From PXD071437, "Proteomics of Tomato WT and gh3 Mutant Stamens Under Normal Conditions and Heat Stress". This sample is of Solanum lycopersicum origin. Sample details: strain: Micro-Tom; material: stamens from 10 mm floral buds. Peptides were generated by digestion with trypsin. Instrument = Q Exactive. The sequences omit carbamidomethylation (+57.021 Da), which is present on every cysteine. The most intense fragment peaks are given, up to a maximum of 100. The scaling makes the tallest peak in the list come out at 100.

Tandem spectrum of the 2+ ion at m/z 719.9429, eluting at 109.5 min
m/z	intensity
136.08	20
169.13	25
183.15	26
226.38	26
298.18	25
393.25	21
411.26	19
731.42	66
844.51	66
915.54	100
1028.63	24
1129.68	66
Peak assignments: y_6 (731.42) | y_7 +L (844.51) | y_8 +A (915.54) | y_9 +L (1028.63) | y_10 +T (1129.68) | b_4 (411.26) | b_4-H2O (393.25) | a_2 (183.15) | int PVT (298.18)
Proposed sequence: LPVTLALGSLWIR (probable, 90%)
Mods: none | Chemical formula: C69H115N17O16 | Mass error: +0.3 ppm | Bond coverage: 5 of 12 | Observed mass: 1437.871 Da